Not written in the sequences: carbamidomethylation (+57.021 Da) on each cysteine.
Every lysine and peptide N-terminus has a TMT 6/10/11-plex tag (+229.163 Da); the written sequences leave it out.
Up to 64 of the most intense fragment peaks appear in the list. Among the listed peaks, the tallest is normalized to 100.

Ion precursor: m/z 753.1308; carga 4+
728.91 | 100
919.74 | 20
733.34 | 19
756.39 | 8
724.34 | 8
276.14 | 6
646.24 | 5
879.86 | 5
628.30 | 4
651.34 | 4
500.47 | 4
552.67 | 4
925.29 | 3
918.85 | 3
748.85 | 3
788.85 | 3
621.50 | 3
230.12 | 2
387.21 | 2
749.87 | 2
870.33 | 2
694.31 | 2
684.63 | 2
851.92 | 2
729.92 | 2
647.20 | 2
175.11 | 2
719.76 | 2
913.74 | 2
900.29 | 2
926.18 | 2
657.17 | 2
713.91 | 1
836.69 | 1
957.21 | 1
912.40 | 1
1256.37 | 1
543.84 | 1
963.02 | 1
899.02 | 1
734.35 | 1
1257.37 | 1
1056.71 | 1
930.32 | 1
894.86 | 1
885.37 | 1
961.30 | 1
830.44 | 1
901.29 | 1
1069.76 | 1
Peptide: EGKPEIEGKPESEGEPGS(+79.97)ETR (prob. 0.55); or EGKPEIEGKPES(+79.97)EGEPGSETR (prob. 0.40)
Same sequence; the site is what is uncertain.
Precursor neutral mass: 3008.494 Da
Annotation (first sequence):
728.91,precursor-H3PO4(4+)
756.39,b3-NH3 or b15-H2O(3+)
276.14,y2
879.86,b19-H3PO4(3+)
628.30,y6-H3PO4
500.47,b5(2+)
748.85,precursor-H2O(4+)
621.50,b7(2+)
870.33,b4

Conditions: organism=Homo sapiens. Sample details: material: liver biopsy; clinical group: chronic hepatitis C virus infection; treatment: before and after direct-acting antiviral therapy mixed in TMT plex. Source instrument: Orbitrap Fusion. Fragments were measured at unit resolution, so match them within 0.5 m/z.